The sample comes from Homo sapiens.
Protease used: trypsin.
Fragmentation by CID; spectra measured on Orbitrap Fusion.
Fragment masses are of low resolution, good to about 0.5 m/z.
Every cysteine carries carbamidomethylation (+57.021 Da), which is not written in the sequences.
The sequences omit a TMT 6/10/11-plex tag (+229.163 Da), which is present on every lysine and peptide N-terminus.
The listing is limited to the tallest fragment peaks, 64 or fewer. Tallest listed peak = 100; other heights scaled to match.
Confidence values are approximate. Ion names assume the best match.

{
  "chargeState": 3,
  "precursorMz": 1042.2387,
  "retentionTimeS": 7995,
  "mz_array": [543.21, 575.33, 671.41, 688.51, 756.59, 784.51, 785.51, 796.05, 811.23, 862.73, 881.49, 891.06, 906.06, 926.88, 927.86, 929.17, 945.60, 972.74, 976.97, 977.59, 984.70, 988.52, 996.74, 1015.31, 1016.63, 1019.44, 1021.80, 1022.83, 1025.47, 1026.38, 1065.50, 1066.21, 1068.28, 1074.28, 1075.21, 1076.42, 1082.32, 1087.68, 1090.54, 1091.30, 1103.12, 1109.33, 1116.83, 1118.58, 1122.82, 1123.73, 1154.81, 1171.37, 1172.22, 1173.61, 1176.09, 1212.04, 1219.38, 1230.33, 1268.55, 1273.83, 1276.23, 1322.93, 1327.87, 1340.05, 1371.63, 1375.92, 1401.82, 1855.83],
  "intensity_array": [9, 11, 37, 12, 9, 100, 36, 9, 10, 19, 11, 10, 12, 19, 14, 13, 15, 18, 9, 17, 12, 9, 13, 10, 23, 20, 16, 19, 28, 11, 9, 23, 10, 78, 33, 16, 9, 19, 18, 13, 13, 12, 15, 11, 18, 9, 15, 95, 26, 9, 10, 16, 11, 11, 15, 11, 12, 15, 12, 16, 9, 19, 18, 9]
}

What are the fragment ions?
{"b5": 784.51, "y20++": 1171.37, "y18++": 1074.28, "b4": 671.41, "b5 13C": 785.51, "y17++": 1025.47, "y7": 1016.63, "b17++": 1019.44, "y8": 1087.68, "b14++": 862.73, "y19++": 1122.82, "b19++": 1090.54, "y11": 1401.82, "y6": 945.60, "b20++": 1154.81, "y4": 688.51, "b21++": 1219.38, "y3": 575.33, "b6": 881.49, "y9": 1273.83, "b15++": 891.06, "y16++": 976.97, "b3": 543.21}

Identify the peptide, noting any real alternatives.
1. AELQLPPPPPPGHYGAWAAQELQAK (almost certain, 99%)

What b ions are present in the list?
b3, b4, b5, b6, b14, b15, b17, b19, b20 and b21.

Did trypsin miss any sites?
The peptide contains none.

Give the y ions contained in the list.
y3, y4, y6, y7, y8, y9, y11, y16, y17, y18, y19 and y20.